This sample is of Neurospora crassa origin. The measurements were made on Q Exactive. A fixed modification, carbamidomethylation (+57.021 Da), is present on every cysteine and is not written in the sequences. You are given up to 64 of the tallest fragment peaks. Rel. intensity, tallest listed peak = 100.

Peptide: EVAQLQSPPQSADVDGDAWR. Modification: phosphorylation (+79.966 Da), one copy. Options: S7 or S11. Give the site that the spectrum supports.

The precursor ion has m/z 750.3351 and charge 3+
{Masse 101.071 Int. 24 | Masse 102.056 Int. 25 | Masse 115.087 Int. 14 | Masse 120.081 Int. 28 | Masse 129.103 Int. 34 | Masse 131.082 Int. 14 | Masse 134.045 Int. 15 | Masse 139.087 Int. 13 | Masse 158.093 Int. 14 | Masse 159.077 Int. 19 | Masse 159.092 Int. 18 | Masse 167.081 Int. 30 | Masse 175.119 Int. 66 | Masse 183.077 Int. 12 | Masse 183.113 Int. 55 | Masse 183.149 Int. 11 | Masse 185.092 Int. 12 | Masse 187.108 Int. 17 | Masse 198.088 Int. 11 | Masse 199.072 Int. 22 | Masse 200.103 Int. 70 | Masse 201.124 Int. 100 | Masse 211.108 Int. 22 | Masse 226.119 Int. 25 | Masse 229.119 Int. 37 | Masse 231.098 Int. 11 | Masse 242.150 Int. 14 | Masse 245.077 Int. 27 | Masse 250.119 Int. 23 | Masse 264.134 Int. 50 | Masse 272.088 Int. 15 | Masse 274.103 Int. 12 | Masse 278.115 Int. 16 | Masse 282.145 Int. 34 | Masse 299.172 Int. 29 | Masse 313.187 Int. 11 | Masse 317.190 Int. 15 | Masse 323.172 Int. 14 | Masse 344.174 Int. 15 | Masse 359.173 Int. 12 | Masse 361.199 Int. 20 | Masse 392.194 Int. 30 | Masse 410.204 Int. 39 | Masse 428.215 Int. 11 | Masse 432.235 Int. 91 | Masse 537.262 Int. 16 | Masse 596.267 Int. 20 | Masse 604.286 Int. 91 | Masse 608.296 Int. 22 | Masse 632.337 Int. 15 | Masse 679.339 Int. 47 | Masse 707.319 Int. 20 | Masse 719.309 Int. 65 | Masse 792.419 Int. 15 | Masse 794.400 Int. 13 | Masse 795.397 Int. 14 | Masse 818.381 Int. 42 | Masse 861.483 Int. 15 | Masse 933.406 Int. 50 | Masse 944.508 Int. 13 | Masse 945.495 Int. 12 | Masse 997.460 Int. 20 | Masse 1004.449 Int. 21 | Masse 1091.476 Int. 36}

The ions y13++ at 707.319 and y10 at 1091.476 fit S7 and not S11. Site = S7; peptide = EVAQLQS[+79.9663]PPQSADVDGDAWR.

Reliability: 0.99
Matched peaks: 175.119: y1, 361.199: y2, 432.235: y3, 604.286: y5, 719.309: y6, 818.381: y7, 1004.449: y9, 1091.476: y10, 707.319: y13++, 229.119: b2, 428.215: b4, 933.406: b8, 158.093: y1-NH3, 344.174: y2-NH3, 211.108: b2-H2O, 282.145: b3-H2O, 410.204: b4-H2O, 102.056: a1, 201.124: a2, 131.082: SA-CO internal, 159.077: SA internal, 200.103: AQ internal, 226.119: PQ internal, 242.150: QL internal, 274.103: SAD internal, 299.172: VAQ internal, 313.187: AQL internal, 323.172: PPQ internal, 596.267: PPQSAD internal, 101.071: imm Q, 159.092: imm W